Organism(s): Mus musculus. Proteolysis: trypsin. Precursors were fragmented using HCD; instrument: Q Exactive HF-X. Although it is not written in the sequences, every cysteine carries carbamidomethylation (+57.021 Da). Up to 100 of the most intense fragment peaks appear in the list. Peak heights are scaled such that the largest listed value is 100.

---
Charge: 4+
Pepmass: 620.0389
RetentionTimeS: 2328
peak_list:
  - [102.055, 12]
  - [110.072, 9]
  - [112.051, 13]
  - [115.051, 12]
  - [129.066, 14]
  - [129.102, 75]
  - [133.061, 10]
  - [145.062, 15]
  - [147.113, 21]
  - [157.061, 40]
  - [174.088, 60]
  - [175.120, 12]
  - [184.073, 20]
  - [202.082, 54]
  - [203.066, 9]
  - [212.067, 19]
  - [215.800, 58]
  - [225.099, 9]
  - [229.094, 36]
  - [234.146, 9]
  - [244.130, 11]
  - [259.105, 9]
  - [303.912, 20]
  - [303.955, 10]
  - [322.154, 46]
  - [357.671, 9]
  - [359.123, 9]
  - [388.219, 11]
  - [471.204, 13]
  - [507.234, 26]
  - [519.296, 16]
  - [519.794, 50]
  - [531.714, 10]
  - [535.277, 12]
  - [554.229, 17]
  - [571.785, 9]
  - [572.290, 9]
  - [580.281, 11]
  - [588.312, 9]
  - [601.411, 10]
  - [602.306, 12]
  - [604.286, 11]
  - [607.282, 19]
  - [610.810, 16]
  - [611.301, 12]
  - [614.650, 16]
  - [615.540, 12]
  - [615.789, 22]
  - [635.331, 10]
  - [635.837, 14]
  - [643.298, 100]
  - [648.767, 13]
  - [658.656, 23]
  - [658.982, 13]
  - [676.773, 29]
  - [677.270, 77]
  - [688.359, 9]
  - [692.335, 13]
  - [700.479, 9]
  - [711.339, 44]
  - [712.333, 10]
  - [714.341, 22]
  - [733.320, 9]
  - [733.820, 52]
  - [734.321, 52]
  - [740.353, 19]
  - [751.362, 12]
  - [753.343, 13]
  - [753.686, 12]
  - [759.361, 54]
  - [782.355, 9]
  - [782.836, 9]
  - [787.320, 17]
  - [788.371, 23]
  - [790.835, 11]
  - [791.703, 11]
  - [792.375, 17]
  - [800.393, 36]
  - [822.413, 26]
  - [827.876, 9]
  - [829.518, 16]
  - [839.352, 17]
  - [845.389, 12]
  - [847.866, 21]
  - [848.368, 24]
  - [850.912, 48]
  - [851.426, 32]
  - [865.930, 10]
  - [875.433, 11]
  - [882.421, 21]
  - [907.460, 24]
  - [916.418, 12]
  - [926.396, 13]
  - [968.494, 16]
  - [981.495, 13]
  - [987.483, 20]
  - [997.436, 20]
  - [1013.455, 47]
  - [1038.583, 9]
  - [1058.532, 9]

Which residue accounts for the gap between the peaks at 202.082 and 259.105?
Spacing 57.023 -> glycine (G), residue mass 57.021.

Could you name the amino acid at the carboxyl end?
Arginine, i.e. R.

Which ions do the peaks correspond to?
175.120 (y1), 643.298 (y5), 322.154 (y5^2), 714.341 (y6), 357.671 (y6^2), 845.389 (y7), 916.418 (y8), 1013.455 (y9), 507.234 (y9^2), 635.331 (y11^2), 800.393 (y14^2), 850.912 (y15^2), 907.460 (y16^2), 987.483 (y17^2), 658.656 (y17^3), 692.335 (y18^3), 711.339 (y19^3), 740.353 (y20^3), 759.361 (y21^3), 788.371 (y22^3), 202.082 (b2), 259.105 (b3), 882.421 (b17^2), 184.073 (b2-H2O), 174.088 (a2), 615.540 (p-H2O^4), 615.789 (p-NH3^4), 635.837 (y11^2+i)

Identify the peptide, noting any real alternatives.
NSGSGTCLTSQDKKPAMAPCNPR (99%)

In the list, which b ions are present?
b2, b3 and b17.

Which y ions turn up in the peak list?
y1, y5, y6, y7, y8, y9, y11, y14, y15, y16, y17, y18, y19, y20, y21 and y22.